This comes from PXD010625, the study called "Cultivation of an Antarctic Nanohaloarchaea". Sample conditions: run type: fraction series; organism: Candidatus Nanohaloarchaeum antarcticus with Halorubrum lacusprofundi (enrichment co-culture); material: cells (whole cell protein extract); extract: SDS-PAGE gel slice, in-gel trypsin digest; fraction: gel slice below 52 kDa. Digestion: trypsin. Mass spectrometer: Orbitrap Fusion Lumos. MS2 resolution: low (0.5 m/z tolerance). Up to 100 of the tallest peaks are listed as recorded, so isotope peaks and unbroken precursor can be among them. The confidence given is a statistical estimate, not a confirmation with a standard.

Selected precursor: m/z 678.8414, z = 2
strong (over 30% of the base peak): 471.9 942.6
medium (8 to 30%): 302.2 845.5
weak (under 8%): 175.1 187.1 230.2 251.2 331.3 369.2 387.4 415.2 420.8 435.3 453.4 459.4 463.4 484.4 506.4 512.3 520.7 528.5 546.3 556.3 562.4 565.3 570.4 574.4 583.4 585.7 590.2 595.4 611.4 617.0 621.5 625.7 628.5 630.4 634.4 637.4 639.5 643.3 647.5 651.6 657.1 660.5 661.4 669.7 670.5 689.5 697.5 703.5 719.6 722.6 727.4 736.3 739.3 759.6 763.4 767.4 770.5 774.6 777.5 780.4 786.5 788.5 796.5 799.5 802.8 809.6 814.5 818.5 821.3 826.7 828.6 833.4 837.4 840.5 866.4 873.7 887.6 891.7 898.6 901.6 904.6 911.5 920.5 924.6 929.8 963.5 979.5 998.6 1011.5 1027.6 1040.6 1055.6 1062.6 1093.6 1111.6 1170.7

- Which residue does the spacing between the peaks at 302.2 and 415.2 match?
  The separation is 113.0, consistent with leucine or isoleucine (L/I) at residue mass 113.1.

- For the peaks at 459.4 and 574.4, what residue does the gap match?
  Spacing 115.0 -> aspartate (D), residue mass 115.0.

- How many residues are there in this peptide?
  Residue count: 13.

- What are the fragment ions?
  b3 (302.2) | b4 (415.2) | y4 (459.4) | y9++ (471.9) | a5 (484.4) | y5 (574.4) | y6 (689.5) | y7 (788.5) | y8 (845.5) | y9-H2O (924.6) | y9 (942.6) | b10-H2O (979.5) | y10 (1055.6) | y11 (1170.7)

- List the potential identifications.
  DADLPGVDDVRGK (prob. 99%)

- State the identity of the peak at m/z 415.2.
  Peak m/z 415.2 -> b4: the first 4 residues (DADL), charge 1+.

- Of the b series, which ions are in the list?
  b3 and b4.